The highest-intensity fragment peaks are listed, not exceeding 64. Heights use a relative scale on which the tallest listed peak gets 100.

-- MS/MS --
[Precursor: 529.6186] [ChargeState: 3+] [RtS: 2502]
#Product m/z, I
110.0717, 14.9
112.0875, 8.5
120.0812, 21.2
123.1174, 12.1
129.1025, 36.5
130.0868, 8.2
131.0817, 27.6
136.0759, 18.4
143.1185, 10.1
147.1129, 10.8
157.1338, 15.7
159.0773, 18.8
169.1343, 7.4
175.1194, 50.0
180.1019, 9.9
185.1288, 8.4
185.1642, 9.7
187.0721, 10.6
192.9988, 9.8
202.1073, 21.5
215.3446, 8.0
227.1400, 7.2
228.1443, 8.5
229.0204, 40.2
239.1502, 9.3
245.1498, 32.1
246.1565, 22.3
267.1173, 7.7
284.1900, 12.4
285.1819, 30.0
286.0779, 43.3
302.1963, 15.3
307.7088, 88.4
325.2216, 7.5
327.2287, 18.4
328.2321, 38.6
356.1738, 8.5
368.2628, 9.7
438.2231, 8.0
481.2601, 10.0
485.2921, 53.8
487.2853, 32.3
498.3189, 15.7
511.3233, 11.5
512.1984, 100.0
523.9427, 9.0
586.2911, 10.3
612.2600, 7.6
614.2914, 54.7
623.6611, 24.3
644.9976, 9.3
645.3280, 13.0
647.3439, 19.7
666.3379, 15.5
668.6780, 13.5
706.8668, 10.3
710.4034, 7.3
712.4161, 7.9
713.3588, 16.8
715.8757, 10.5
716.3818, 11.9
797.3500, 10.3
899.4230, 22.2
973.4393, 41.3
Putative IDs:
#1 VRDNEPFDVALRR - 0.90
Modified residues: none
Calculated mass: 1585.8325 Da
Matched intensity: 30%
Cleavages seen: 5 of 12
Residues the ladder does not order: V1-R2, D3-E5, F7-D8, V9-R12
Peak identities: {"y1": 175.1194, "y5(2+)": 307.7088, "y8(2+)": 487.2853, "y11(2+)": 666.3379, "b5": 614.2914, "b6(2+)": 356.1738, "b8": 973.4393, "b12(2+)": 706.8668, "y4-NH3": 498.3189, "y6-NH3": 712.4161, "b2-NH3": 239.1502, "b2-NH3(2+)": 120.0812, "a5": 586.2911, "prec-NH3(3+)": 523.9427, "R-NH3 immonium": 112.0875}

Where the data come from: Digested with trypsin. Spectra were acquired by HCD fragmentation; the instrument was Q Exactive HF-X.